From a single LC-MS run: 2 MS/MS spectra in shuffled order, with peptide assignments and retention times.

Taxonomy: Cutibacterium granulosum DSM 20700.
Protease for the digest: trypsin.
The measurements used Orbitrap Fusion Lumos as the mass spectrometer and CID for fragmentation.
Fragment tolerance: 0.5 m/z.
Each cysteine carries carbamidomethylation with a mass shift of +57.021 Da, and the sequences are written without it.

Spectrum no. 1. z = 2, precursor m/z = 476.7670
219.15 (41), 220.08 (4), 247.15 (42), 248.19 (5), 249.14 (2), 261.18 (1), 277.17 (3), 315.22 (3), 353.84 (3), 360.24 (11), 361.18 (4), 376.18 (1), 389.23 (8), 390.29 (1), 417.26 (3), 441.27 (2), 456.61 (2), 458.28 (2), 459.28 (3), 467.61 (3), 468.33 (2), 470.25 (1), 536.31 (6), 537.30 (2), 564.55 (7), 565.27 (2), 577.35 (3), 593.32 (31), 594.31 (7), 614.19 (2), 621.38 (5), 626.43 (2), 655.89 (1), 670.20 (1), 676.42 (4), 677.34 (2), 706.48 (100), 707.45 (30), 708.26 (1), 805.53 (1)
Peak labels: 261.18 -> y(3) +GGK; 389.23 -> y(5) +GA; 593.32 -> y(7) +GF; 706.48 -> y(8) +L; 353.84 -> y(8)(2+); 247.15 -> b(2) +FV; 360.24 -> b(3) +L; 417.26 -> b(4) +G; 621.38 -> b(6) +FG; 315.22 -> y(4)-17; 219.15 -> a(2); 390.29 -> y(5) M+1; 594.31 -> y(7) M+1; 707.45 -> y(8) M+1
Proposed peptide: FVLGFGAGGK - 99%
tR = 47.8 min

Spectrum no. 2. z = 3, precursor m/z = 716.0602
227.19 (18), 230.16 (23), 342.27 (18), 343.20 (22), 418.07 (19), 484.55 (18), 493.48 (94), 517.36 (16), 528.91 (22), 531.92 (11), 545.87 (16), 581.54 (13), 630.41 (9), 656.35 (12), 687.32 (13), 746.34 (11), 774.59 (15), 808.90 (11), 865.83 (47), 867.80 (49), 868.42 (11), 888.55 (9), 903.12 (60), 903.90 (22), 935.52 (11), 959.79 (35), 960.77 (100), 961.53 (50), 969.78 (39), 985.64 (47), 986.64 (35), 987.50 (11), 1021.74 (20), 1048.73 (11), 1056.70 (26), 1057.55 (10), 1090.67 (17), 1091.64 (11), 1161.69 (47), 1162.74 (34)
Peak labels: 517.36 -> y(4); 630.41 -> y(5) +I; 774.59 -> y(7) +SG; 888.55 -> y(8) +N; 985.64 -> y(9) +P; 493.48 -> y(9)(2+); 1056.70 -> y(10) +A; 528.91 -> y(10)(2+); 746.34 -> y(14)(2+); 867.80 -> y(17)(2+) +GAD; 903.12 -> y(18)(2+) +A; 960.77 -> y(19)(2+) +D; 227.19 -> b(2) +LL; 342.27 -> b(3) +D; 656.35 -> b(7); 1090.67 -> b(11); 545.87 -> b(11)(2+); 1161.69 -> b(12) +A; 581.54 -> b(12)(2+); 1057.55 -> y(10) M+1; 1091.64 -> b(11) M+1; 1162.74 -> b(12) M+1
Proposed peptide: LLDAGADVHVVAPNSGIQLTR - 99%
tR = 52.9 min